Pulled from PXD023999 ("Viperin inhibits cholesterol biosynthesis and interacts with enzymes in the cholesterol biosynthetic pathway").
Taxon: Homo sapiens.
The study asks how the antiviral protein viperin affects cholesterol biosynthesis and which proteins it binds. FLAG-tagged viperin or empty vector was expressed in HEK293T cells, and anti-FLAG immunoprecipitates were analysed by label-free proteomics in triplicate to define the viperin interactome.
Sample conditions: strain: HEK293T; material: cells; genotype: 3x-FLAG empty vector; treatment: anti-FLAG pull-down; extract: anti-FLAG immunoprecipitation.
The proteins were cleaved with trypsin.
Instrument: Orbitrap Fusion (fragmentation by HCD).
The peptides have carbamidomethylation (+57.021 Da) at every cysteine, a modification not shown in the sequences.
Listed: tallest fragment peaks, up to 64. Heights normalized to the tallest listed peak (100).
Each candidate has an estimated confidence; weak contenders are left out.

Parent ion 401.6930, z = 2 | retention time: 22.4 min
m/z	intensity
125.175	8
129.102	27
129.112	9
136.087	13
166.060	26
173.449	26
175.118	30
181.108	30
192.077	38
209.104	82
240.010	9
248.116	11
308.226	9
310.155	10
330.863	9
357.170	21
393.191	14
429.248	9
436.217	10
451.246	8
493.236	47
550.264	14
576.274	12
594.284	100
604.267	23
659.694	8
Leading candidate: AHTGSSSR 0.99
Molecular formula: C30H51N13O13
Theoretical neutral mass: 801.3729 Da
Cleavages seen: 4 of 7
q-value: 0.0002
Neutral mass: 801.371 Da
Stretches of unproven order: A1-H2
Fragment annotation: 175.118 -> y1, 181.108 -> a2, 209.104 -> b2, 310.155 -> b3, 357.170 -> y7-H2O^2, 436.217 -> y4, 493.236 -> y5, 576.274 -> y6-H2O, 594.284 -> y6